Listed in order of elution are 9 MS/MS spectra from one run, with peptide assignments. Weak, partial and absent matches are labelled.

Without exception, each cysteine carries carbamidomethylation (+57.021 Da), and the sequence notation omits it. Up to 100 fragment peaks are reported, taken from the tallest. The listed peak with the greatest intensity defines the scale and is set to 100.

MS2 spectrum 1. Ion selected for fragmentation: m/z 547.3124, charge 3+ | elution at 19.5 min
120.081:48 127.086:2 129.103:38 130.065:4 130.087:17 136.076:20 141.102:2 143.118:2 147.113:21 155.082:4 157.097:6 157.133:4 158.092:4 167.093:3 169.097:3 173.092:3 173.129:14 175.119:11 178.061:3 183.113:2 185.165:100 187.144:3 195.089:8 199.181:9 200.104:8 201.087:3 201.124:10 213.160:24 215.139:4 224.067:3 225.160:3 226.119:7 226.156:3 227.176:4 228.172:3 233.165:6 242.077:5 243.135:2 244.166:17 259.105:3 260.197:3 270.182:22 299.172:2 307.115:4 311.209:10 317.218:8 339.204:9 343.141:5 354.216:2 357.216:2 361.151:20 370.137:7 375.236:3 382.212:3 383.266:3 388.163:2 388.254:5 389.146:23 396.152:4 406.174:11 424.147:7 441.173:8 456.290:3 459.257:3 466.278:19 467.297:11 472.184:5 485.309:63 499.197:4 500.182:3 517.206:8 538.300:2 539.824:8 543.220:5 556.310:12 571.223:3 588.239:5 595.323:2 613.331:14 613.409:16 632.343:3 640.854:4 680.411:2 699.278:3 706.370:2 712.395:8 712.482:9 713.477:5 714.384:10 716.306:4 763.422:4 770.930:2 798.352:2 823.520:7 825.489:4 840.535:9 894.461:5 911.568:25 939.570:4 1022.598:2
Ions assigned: y1 147.113; y2 260.197; y3 317.218; y4 388.254; y5 485.309; y6 613.409; y7 712.482; y8 840.535; y9 911.568; y9²⁺ 456.290; y13²⁺ 640.854; y14²⁺ 714.384; y15²⁺ 770.930; b2 213.160; y1-H2O 129.103; y1-NH3 130.087; y10-NH3 1022.598; y13-NH3²⁺ 632.343; a2 185.165; int. PA-CO 141.102; int. PA 169.097; int. QA 200.104; int. D(-18.01)SG-H2O 224.067; int. PAG 226.119; int. KP 226.156; int. VK 228.172; int. D(-18.01)SG 242.077; int. AQV 299.172; int. PAGL 339.204; int. KPAG 354.216; int. D(-18.01)SGQ 370.137; int. FD(-18.01)SG 389.146; immonium F 120.081
Likeliest peptide: VLFD(-18.01)SGQAQVKPAGLK
Est. probability: 0.60
Other possibilities: VLFDS(-18.01)GQAQVKPAGLK (confidence 0.05); another sequence or form (confidence 0.35)
The fragments leave the site open.

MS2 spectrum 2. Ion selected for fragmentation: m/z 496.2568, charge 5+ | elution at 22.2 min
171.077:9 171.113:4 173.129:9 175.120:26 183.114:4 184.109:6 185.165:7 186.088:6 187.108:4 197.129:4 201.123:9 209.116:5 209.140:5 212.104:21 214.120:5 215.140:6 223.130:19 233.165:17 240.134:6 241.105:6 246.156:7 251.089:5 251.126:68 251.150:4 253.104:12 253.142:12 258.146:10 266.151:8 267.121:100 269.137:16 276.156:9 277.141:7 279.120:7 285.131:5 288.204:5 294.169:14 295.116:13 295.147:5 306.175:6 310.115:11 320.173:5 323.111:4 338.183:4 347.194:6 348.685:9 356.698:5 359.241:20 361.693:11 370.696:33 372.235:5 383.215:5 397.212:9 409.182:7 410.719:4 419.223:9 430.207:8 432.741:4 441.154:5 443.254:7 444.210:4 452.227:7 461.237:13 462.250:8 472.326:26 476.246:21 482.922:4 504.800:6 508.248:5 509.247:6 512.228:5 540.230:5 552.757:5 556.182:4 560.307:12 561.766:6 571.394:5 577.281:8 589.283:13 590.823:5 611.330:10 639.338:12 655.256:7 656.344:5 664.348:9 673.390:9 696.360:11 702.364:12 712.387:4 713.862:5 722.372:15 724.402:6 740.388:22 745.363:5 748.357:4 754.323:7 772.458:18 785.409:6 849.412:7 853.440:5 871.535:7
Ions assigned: y2 276.156; y3 347.194; y4 461.237; y5 560.307; y6 673.390; y7 772.458; y8 871.535; y9²⁺ 504.800; y11²⁺ 590.823; y12²⁺ 656.344; y13²⁺ 713.862; b2 294.169; b5 639.338; b5²⁺ 320.173; b6 740.388; b6²⁺ 370.696; b7²⁺ 419.223; b8²⁺ 476.246; y2-H2O 258.146; y4-NH3 444.210; b2-NH3 277.141; b3-H2O²⁺ 187.108; b6-H2O 722.372; b6-H2O²⁺ 361.693; a6 712.387; int. GDH 310.115; int. GDHV 409.182; int. MGDH 441.154
Likeliest peptide: HRPTFTPNVDMGDHVVIVNAEK selected as M+1
Est. probability: 0.99
Mods: none
Elemental formula: C108H170N32O33S
Explained intensity: 28%
From protein: Large ribosomal subunit protein uL13 (rplM, A0A0K2GC42)
Position in protein: 40-61

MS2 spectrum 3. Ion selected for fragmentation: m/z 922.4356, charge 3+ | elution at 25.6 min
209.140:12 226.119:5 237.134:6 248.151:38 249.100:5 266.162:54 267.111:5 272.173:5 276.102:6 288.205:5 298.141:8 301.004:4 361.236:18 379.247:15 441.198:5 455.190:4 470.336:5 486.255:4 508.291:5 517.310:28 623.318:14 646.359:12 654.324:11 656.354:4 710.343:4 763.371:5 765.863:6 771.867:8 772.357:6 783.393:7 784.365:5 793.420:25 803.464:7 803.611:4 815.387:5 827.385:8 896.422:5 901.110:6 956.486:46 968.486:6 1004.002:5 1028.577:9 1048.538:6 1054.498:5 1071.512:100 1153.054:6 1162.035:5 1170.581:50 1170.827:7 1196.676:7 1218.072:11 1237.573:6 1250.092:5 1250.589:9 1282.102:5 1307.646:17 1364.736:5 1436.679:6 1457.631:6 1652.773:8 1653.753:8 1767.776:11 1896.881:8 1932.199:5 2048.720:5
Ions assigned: y2 288.205; y4 517.310; y5 646.359; y6 793.420; y7 956.486; y8 1071.512; y9 1170.581; y10 1307.646; y10²⁺ 654.324; y11 1436.679; y13 1652.773; y14 1767.776; y20²⁺ 1250.092; b2 266.162; b3 379.247; b4 508.291; b5 623.318; b12 1457.631; y8-NH3 1054.498; y11-NH3²⁺ 710.343; y20-CH4SO²⁺ 1218.072; b2-H2O 248.151; b3-H2O 361.236; b9-CH4SO 1048.538; int. HV-CO 209.140; int. HV 237.134; int. EH-H2O 249.100; int. EH 267.111; int. KLED 486.255; y20²⁺ iso1 1250.589
Likeliest peptide: HKLEDM(+15.99)VKDSEEHVDYFETQLR selected as M+1
Est. probability: 0.99
Mods: oxidation on M6
Elemental formula: C119H182N32O42S
Explained intensity: 72%
From protein: Bacterioferritin (bfrA, A0A0K2G9N6)
Position in protein: 118-139

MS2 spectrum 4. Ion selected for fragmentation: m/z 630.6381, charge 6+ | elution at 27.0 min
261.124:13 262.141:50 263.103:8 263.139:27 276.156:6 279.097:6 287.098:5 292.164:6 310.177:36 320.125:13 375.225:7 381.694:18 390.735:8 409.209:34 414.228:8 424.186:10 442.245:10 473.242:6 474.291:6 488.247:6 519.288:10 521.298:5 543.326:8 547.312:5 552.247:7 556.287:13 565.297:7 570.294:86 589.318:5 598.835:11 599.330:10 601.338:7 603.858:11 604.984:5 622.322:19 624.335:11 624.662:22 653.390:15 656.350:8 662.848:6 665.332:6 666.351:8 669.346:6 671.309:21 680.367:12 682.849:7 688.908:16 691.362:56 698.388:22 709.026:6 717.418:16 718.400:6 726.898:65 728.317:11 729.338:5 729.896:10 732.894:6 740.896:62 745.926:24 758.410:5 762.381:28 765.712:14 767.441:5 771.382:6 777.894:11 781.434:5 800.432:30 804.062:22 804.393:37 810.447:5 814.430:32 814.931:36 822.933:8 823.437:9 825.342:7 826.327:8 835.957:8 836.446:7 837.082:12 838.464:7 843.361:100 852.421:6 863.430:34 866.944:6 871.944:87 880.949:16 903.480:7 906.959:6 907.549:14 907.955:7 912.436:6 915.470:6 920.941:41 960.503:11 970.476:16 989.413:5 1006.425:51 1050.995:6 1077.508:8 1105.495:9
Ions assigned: y2 310.177; y3 473.242; y4 570.294; y14²⁺ 906.959; y14³⁺ 604.984; y19³⁺ 765.712; y20³⁺ 804.062; y21³⁺ 837.082; b4 442.245; b5 556.287; b6 671.309; b8 843.361; b9 1006.425; b10 1105.495; y2-H2O 292.164; y12-H2O²⁺ 771.382; b8-H2O 825.342; b8-NH3 826.327; b9-NH3 989.413; int. NDG 287.098; int. PYY 424.186; y20³⁺ iso1 804.393
Likeliest peptide: DRGINDGDYVYVDGNPVDRPYRGWKPSDPYYK selected as M+2
Est. probability: 0.85
Other possibilities: another sequence or form (confidence 0.15)
Mods: none
Elemental formula: C170H242N46O53
Explained intensity: 29%

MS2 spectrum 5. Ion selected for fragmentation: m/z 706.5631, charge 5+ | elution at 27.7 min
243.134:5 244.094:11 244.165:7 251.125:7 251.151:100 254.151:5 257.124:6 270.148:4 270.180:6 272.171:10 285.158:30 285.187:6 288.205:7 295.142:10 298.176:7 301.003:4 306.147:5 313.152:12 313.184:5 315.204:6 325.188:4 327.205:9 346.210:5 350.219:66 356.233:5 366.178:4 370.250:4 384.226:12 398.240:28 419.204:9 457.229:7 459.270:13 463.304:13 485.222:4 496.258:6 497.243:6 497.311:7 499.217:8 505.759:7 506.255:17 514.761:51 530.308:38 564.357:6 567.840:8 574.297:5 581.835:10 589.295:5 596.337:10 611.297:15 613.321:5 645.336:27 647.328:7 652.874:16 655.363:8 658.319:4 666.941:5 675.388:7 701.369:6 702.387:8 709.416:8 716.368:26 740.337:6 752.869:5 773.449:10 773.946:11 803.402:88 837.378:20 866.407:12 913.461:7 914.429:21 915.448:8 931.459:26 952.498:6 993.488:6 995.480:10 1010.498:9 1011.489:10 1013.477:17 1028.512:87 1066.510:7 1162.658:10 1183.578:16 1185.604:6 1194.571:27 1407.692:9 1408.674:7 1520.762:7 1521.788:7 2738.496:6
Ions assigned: y2 288.205; y4 530.308; y5 645.336; y6 716.368; y7 803.402; y8 931.459; y9 1028.512; y9²⁺ 514.761; y20²⁺ 1183.578; b2 251.151; b3 350.219; b4 463.304; b5 564.357; b11 1162.658; b11²⁺ 581.835; b12²⁺ 655.363; y8-H2O 913.461; y8-NH3 914.429; y8-H2O²⁺ 457.229; y9-H2O 1010.498; y9-NH3 1011.489; y9-H2O²⁺ 505.759; y9-NH3²⁺ 506.255; b6-NH3 675.388; int. DQ 244.094; int. QQ 257.124; int. PQS-H2O 295.142; int. PQS 313.152; int. PQSAD 499.217
Likeliest peptide: LHVLTQGKDGIFM(+15.99)SWKDQQSALPQSADNQLR selected as M+1
Est. probability: 0.75
Other possibilities: LHVLTQGKDGIFM(+15.99)SWKDQQ(+0.98)SALPQSADNQLR (confidence 0.05); LHVLTQGKDGIFM(+15.99)SWKDQ(+0.98)QSALPQSADNQLR (confidence 0.05)
A deamidated peptide is hard to tell from a heavier isotope of the unmodified one.
From protein: Lipoprotein (NITMOv2_1165, A0A0K2G9E7)
Position in protein: 106-136

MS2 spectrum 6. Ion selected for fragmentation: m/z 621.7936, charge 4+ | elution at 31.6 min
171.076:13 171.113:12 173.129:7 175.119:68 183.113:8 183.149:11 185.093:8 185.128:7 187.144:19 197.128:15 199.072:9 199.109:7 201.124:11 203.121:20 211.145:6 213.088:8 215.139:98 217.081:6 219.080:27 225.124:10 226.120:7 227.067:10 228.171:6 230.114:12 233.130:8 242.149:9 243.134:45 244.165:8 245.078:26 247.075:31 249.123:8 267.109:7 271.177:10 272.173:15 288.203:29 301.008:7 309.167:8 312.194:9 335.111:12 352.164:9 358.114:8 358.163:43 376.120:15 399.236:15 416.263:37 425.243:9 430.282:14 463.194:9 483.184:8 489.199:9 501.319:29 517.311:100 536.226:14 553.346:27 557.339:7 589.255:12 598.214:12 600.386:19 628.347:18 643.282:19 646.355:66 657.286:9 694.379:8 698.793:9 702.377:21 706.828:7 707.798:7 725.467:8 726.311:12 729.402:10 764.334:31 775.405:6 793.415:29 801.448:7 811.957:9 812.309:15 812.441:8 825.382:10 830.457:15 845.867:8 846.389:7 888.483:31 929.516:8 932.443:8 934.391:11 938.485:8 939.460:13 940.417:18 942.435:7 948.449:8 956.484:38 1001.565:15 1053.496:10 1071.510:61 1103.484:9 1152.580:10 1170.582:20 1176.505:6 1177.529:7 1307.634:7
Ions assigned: y1 175.119; y2 288.203; y3 416.263; y4 517.311; y5 646.355; y6 793.415; y7 956.484; y8 1071.510; y9 1170.582; y10 1307.634; y15²⁺ 948.449; b2 243.134; b3 358.163; b4 489.199; b10 1176.505; b11²⁺ 657.286; b12²⁺ 706.828; b13²⁺ 764.334; b14²⁺ 845.867; y2-NH3 271.177; y3-NH3 399.236; y5-H2O 628.347; y6-H2O 775.405; y7-H2O 938.485; y7-NH3 939.460; y8-H2O 1053.496; y9-H2O 1152.580; b2-H2O 225.124; a2 215.139; int. SE-H2O 199.072; int. SE 217.081; int. DM-CO 219.080; int. ED-H2O 227.067; int. VK 228.171; int. TQ 230.114; int. QL 242.149; int. ED 245.078; int. DM 247.075; int. EH 267.109; int. HVD 352.164; int. EDM 376.120; int. SEEH 483.184
Likeliest peptide: LEDMVKDSEEHVDYFETQLR selected as M+1
Est. probability: 0.99
Mods: none
Elemental formula: C107H163N27O39S
Explained intensity: 60%
From protein: Bacterioferritin (bfrA, A0A0K2G9N6)
Position in protein: 120-139

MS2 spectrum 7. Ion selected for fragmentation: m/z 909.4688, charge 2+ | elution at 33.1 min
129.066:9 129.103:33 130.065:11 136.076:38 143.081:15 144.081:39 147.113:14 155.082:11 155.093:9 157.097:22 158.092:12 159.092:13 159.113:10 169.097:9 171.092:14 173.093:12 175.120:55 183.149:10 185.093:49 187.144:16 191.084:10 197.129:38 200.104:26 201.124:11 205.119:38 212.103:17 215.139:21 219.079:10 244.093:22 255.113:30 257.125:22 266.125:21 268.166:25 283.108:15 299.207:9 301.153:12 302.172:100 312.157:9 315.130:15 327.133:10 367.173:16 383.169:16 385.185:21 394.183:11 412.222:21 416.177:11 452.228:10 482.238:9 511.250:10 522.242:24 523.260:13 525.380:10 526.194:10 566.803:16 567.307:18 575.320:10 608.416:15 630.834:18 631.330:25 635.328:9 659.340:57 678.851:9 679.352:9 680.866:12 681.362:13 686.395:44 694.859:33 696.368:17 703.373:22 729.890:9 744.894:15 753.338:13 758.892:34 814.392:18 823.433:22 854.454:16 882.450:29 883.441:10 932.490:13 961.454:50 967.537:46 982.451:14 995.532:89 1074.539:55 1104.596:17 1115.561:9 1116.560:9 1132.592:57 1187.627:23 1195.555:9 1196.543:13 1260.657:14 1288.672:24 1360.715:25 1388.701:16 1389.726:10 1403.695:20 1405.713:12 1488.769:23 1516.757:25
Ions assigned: y1 175.120; y3 452.228; y4 523.260; y6 814.392; y7 961.454; y8 1074.539; y9 1187.627; y10 1288.672; y11 1403.695; b2 215.139; y1-NH3 158.092; b2-H2O 197.129; b3-H2O 268.166; b5-H2O 511.250; a2 187.144; int. TAQ 301.153; int. AQD 315.130; int. TAQD 416.177; immonium Y 136.076
Likeliest peptide: LTAQDTILFQYAYNR selected as M+1
Est. probability: 0.99
Mods: none
Elemental formula: C83H125N21O25
Explained intensity: 22%
From protein: Porin (NITMOv2_3414, A0A0K2GFS7)
Position in protein: 293-307

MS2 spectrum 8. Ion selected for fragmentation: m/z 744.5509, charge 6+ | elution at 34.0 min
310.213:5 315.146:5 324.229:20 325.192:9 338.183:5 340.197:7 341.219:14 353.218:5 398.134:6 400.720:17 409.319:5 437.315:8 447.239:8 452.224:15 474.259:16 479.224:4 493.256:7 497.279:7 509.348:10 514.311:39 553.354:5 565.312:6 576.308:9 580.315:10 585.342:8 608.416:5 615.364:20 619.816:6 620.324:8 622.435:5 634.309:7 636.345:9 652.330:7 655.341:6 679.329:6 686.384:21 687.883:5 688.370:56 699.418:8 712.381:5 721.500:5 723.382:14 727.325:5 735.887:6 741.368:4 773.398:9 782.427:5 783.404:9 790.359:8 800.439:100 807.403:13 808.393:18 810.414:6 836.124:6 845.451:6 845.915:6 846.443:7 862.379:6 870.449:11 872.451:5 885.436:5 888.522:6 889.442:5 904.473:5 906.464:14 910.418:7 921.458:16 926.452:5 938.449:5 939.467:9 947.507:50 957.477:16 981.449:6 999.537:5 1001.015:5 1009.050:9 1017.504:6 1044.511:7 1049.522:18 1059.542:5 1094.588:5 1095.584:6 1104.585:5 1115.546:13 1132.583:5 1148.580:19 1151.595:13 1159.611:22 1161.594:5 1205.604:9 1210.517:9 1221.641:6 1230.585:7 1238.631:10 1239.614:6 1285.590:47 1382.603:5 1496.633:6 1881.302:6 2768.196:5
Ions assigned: y4 514.311; y5 615.364; y6 686.384; y8 800.439; y8²⁺ 400.720; y9 947.507; y9²⁺ 474.259; y10 1094.588; y11 1151.595; y11²⁺ 576.308; y12 1238.631; y12²⁺ 619.816; y13²⁺ 655.341; y15²⁺ 741.368; b7 921.458; b8 1049.522; b9 1148.580; b10 1205.604; y4-NH3 497.279; y8-H2O 782.427; y8-NH3 783.404; b6-H2O 790.359; b7-H2O²⁺ 452.224; int. PLL 324.229; int. PNK 340.197; int. IQV 341.219; int. PLLL 437.315; int. QHNI 493.256; y12²⁺ iso1 620.324; y10 iso1 1095.584
Likeliest peptide: LEWQHNIQVGKPLLLTAGYQFREEQGDASGFFGGATPNKR selected as M+2
Est. probability: 0.80
Other possibilities: another sequence or form (confidence 0.20)

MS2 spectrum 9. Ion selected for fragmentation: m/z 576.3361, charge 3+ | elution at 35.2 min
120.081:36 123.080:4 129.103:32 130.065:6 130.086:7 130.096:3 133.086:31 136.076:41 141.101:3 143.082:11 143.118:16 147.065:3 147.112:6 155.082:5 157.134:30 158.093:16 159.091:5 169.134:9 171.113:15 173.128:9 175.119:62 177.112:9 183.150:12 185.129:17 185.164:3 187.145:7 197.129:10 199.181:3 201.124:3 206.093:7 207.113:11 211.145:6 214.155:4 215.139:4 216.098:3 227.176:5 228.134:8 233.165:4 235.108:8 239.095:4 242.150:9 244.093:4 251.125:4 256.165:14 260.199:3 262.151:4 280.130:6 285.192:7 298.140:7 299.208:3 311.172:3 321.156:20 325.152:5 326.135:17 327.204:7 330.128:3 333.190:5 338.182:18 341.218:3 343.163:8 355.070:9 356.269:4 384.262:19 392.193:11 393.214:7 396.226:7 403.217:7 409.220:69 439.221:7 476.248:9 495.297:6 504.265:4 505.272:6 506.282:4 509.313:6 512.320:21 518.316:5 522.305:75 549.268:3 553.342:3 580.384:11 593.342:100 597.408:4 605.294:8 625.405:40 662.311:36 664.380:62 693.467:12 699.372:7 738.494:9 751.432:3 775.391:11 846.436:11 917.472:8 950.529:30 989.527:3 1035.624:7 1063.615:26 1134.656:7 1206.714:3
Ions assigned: y1 175.119; y2 338.182; y3 409.220; y4 522.305; y5 593.342; y6 664.380; b3 285.192; b4 384.262; b5 512.320; b6 625.405; b7 738.494; b9 950.529; b10 1063.615; b11 1134.656; y1-NH3 158.093; y2-NH3 321.156; y3-NH3 392.193; b5-NH3 495.297; a4 356.269; a6 597.408; a10 1035.624; int. AA 143.082; int. LA-CO 157.134; int. LA 185.129; int. IL-CO 199.181; int. AY-CO 207.113; int. QI-CO 214.155; int. IL 227.176; int. VQ 228.134; int. AY 235.108; int. QI 242.150; int. GVV 256.165; int. LD(-18.01)D 326.135; int. VVQ 327.204; int. VQI 341.218; int. ILD(-18.01)D 439.221; immonium Y 136.076
Likeliest peptide: KGVVQILD(-18.01)DLAALAYR
Est. probability: 0.45
Other possibilities: KGVVQILDD(-18.01)LAALAYR (confidence 0.45)
The fragments leave the site open.
From protein: Viral histone-like protein (hupB, A0A0K2GIF8)
Position in protein: 23-38

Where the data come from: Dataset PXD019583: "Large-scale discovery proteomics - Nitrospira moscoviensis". The sample was taken from Nitrospira moscoviensis. Deep discovery proteomics of the nitrite-oxidizing bacterium Nitrospira moscoviensis grown on nitrite in a membrane bioreactor, to confirm expression of a genome-scale metabolic model. A soluble/whole-cell protein digest was split into 8 high pH reversed-phase fractions, and a membrane protein fraction was digested with five protease schemes; each was injected in duplicate. Sample details: strain: M-1; genome: NZ_CP011801.1; material: cells; medium: NOB mineral salts medium with nitrite; setting: membrane bioreactor, steady state; extract: membrane protein fraction (DDM solubilised). Digestion of the proteins employed trypsin. Instrument of acquisition: Q Exactive.